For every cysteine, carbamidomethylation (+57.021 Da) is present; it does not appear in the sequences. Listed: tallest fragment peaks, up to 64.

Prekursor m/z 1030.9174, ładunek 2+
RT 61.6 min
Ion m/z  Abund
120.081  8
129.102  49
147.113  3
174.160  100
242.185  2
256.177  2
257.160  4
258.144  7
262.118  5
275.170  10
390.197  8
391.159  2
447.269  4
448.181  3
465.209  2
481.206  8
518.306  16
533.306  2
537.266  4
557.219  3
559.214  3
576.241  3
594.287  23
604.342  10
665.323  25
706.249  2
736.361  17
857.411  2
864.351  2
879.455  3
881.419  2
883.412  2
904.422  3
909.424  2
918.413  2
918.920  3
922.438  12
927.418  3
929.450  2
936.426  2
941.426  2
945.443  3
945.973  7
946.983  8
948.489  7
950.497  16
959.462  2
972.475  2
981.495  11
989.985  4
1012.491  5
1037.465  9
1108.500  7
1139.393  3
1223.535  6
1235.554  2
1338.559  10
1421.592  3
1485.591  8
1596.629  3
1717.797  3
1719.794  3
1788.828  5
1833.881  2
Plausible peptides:
- ADFNQM(ox)DDADWAAGFDQK (0.99)
PTMs: oxidation on M6
Elemental formula: C88H121N23O33S
Theoretical neutral mass: 2059.8218 Da
Precursor error: -0.7 ppm
Intensity explained: 48%
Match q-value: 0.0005
Source protein: Uncharacterized protein (JH395_04125, A0A0G9FBB9)
Position in protein: 40-57
Labelled peaks:
147.11 y(1) +K
275.17 y(2) +Q
390.20 y(3) +D
537.27 y(4) +F
594.29 y(5) +G
665.32 y(6) +A
736.36 y(7) +A
922.44 y(8) +W
1037.47 y(9) +D
1108.50 y(10) +A
1223.54 y(11) +D
1338.56 y(12) +D
1485.59 y(13) +M(ox)
864.35 y(15) 2+ +NQ
448.18 b(4)
576.24 b(5) +Q
1139.39 b(10)
129.10 y(1)-H2O
257.16 y(2)-H2O
258.14 y(2)-NH3
904.42 y(8)-H2O
1421.59 y(13)-CH4SO
1596.63 y(14)-NH3
559.21 b(5)-NH3
706.25 b(6)-NH3
391.16 int. FDQ
120.08 imm. F

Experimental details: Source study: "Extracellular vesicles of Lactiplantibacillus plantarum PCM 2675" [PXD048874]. Proteins carried in extracellular vesicles of the probiotic Lactiplantibacillus plantarum PCM 2675 were identified by shotgun proteomics. Vesicles were isolated from cells grown on MRS agar, and two biological replicates were analysed; there is no comparison group in this dataset. EVs from cells on MRS agar by differential centrifugation; 20 µg protein in SDS Tris buffer, sonicated, TCA precipitated, Trypsin/Lys-C digested; nanoLC (UltiMate 3000) with Q Exactive HF, data-dependent MS/MS. The sample: organism: Lactiplantibacillus plantarum; strain: PCM 2675; material: extracellular vesicles; medium: MRS agar. The peptides come from proteins digested with trypsin. Acquired on Q Exactive HF.